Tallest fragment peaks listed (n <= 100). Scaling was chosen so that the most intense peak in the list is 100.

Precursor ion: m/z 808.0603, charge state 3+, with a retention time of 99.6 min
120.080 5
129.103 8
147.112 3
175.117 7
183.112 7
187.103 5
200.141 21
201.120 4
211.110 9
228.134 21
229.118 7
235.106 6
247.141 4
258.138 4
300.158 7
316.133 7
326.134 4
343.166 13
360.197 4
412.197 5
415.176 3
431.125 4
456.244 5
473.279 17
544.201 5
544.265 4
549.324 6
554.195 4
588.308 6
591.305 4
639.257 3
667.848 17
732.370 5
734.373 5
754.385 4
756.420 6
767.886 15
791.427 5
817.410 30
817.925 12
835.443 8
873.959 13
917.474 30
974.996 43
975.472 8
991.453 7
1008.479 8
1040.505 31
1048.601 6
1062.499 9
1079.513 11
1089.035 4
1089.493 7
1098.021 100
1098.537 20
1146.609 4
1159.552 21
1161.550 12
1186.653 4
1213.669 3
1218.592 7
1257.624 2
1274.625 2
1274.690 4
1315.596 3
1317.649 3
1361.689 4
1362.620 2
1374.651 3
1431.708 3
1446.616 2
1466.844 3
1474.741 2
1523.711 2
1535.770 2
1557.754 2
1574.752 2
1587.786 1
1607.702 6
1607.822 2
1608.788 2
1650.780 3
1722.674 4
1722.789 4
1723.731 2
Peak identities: y1 = 175.12, y3 = 360.20, y4 = 473.28, y5 = 588.31, y8 = 1008.48, y9 = 1079.51, y11^2+ = 667.85, y12^2+ = 732.37, y13^2+ = 767.89, y14^2+ = 817.41, y15^2+ = 873.96, y16^2+ = 917.47, y17^2+ = 975.00, y18^2+ = 1040.51, y19^2+ = 1098.02, b2 = 228.13, b3 = 343.17, y8-17 = 991.45, y9-17 = 1062.50, y10-17 = 1218.59, y11-17 = 1317.65, y19-18^2+ = 1089.04, y19-17^2+ = 1089.49, b2-17 = 211.11, b3-17 = 326.13, a2 = 200.14, internal LD = 229.12
Candidate sequences:
#1 NLDMDSIVAEVRAQYEDIANR - firm, 99%
Monoisotopic mass: 2421.1594 Da | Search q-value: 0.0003 | Observed mass: 2421.159 Da | Order not shown by the fragments: N1-L2, V11-R12, Q14-E16, A19-N20

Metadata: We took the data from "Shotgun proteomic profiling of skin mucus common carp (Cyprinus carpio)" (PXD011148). Sample: Cyprinus carpio. Sample conditions: material: skin mucus; treatment: Ichthyophthirius multifiliis exposure by cohabitation; time: 1 day post-exposure; group: exposed 1 day. Digestion was done with trypsin. Source instrument: TripleTOF 5600.